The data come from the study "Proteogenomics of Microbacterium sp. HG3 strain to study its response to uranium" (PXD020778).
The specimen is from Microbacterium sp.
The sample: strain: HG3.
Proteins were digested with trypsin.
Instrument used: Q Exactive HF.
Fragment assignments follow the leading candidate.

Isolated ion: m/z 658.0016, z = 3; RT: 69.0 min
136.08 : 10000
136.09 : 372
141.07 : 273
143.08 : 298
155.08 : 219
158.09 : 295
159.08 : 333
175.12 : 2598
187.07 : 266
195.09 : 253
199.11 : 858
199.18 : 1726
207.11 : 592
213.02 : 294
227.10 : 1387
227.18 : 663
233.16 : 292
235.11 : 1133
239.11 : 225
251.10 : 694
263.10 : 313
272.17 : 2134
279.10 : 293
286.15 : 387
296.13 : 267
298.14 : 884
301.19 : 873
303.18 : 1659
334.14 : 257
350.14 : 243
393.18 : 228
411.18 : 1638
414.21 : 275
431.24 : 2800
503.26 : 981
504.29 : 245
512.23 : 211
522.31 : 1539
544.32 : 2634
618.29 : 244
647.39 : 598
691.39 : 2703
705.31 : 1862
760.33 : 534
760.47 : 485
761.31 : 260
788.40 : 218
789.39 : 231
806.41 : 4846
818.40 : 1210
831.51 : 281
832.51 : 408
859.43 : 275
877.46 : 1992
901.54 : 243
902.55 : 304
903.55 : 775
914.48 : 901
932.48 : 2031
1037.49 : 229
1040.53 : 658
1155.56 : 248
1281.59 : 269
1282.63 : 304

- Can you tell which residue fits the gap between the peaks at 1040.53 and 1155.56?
  Difference 115.03, in line with aspartate (D) (residue mass 115.03).

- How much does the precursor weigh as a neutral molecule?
  1970.983 Da, obtained as 3 × (m/z − 1.00728).

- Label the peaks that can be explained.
  175.12 = y1 +R, 303.18 = y2 +Q, 431.24 = y3 +Q, 544.32 = y4 +L, 691.39 = y5 +F, 806.41 = y6 +D, 877.46 = y7 +A, 1040.53 = y8 +Y, 1155.56 = y9 +D, 227.18 = b2 +LL, 522.31 = b5 +GHT, 932.48 = b9, 1281.59 = b12 +YAD, 158.09 = y1-NH3, 286.15 = y2-NH3, 414.21 = y3-NH3, 788.40 = y6-H2O, 789.39 = y6-NH3, 859.43 = y7-H2O, 504.29 = b5-H2O, 914.48 = b9-H2O, 199.18 = a2, 159.08 = internal AD-CO, 187.07 = internal AD, 195.09 = internal GH, 199.11 = internal TP, 207.11 = internal YA-CO, 235.11 = internal YA, 239.11 = internal HT, 251.10 = internal DY-CO, 263.10 = internal DF, 279.10 = internal DY, 334.14 = internal ADF, 350.14 = internal DYA, 411.18 = internal PPTD, 136.08 = Y immonium

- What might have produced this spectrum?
  LLGHTPPTDYADFLQQR, probability 0.99
Probably mixed in: FKEISEAYSVLSDAEQR (3+), giving 503.26 = y4, 618.29 = y5, 705.31 = y6, 818.40 = y7